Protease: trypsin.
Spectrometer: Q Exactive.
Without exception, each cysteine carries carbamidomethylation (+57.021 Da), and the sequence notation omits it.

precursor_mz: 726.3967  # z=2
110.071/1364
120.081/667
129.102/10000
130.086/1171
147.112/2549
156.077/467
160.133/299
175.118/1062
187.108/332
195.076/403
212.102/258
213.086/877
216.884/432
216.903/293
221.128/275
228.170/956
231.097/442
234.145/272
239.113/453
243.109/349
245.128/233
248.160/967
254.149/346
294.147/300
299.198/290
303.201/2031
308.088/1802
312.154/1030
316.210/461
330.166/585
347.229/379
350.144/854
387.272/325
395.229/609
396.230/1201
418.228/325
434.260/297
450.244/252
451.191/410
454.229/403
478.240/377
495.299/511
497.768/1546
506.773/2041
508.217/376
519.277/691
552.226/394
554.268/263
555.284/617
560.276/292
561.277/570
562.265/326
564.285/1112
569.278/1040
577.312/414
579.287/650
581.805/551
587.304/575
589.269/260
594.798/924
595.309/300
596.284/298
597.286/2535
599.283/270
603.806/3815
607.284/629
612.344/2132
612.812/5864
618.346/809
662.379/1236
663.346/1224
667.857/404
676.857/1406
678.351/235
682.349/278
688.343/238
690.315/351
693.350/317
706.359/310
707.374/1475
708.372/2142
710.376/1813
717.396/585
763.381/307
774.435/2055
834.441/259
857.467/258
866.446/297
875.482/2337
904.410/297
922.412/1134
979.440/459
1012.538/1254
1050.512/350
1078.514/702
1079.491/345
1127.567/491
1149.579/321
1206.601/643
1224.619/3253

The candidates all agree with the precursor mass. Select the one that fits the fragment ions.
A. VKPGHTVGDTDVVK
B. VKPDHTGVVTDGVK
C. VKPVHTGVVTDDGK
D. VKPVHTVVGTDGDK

B. Matched b and y ions: 10 for A, 21 for B, 7 for C and 7 for D.

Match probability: 99%
Marked peaks:
110.071 → imm H
129.102 → y_1-H2O
130.086 → y_1-NH3
147.112 → y_1
213.086 → internal PD
228.170 → b_2
239.113 → internal HT
303.201 → y_3
350.144 → internal PDH
418.228 → y_4
451.191 → internal PDHT
478.240 → internal KPDH
497.768 → y_10-H2O++
506.773 → y_10++
508.217 → internal PDHTG
519.277 → y_5
555.284 → y_11-H2O++
560.276 → b_5-NH3
564.285 → y_11++
577.312 → b_5
594.798 → b_12-H2O++
603.806 → b_12++
607.284 → internal PDHTGV
612.812 → y_12++
618.346 → y_6
667.857 → y_13-H2O++
676.857 → y_13++
678.351 → b_6
717.396 → prec-H2O++
774.435 → y_8
834.441 → b_8
857.467 → y_9-H2O
875.482 → y_9
1012.538 → y_10
1127.567 → y_11
1149.579 → b_11
1206.601 → b_12
1224.619 → y_12